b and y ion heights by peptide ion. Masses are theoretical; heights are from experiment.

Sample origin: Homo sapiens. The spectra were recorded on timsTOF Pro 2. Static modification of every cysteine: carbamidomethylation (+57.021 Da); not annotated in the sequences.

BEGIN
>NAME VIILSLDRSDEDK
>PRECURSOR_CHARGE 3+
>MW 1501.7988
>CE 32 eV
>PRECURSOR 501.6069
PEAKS
262.140;999 y2+
391.182;389 y3+
499.306;117 b9++
532.746;456 y9++
589.288;598 y10++
593.241;130 y5+
645.830;506 y11++
749.342;481 y6+
864.369;444 y7+
977.453;62 y8+
1064.485;493 y9+
1177.570;173 y10+
END

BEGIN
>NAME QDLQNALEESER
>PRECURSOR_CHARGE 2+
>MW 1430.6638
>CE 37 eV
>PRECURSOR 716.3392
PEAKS
244.093;404 b2+
304.162;539 y2+
357.177;563 b3+
391.194;698 y3+
485.235;500 b4+
520.236;785 y4+
649.279;262 y5+
670.315;516 b6+
762.363;547 y6+
833.400;999 y7+
947.443;428 y8+
1075.501;476 y9+
1188.585;436 y10+
1303.612;396 y11+
END

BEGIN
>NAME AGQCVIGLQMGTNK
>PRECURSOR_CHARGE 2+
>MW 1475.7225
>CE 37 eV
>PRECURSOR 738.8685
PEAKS
261.156;999 y2+
417.155;500 b4+
419.225;598 y4+
516.224;170 b5+
550.265;794 y5+
629.308;464 b6+
678.324;758 y6+
686.329;455 b7+
791.408;348 y7+
799.413;375 b8+
848.429;740 y8+
961.514;812 y9+
1060.582;312 y10+
1216.581;357 b12+
END

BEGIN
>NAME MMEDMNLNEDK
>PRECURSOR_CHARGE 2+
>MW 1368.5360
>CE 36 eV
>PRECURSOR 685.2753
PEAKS
391.182;874 y3+
392.131;999 b3+
505.225;652 y4+
618.309;763 y5+
638.198;416 b5+
732.352;139 y6+
752.241;763 b6+
863.393;694 y7+
865.325;291 b7+
978.420;624 y8+
1107.462;583 y9+
1238.503;333 y10+
END

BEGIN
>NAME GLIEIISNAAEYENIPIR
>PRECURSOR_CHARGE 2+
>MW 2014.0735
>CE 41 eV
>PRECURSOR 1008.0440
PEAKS
284.197;164 b3+
385.256;999 y3+
413.239;381 b4+
498.340;250 y4+
526.324;880 b5+
612.383;480 y5+
639.408;408 b6+
726.440;565 b7+
741.425;453 y6+
840.483;427 b8+
904.489;453 y7+
911.520;375 b9+
982.557;513 b10+
1033.531;394 y8+
1104.568;72 y9+
1111.599;434 b11+
1175.605;368 y10+
1274.663;335 b12+
1289.648;125 y11+
1376.680;381 y12+
1489.765;401 y13+
1517.748;138 b14+
1602.849;59 y14+
END

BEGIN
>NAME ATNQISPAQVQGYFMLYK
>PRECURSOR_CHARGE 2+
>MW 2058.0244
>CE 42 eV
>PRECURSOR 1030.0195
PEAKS
310.176;591 y2+
415.194;689 b4+
423.260;661 y3+
528.278;999 b5+
615.310;774 b6+
783.400;886 b8+
864.432;577 y6+
911.458;338 b9+
921.454;267 y7+
1049.512;591 y8+
1276.639;450 y10+
1347.677;338 y11+
1444.729;788 y12+
1644.845;633 y14+
END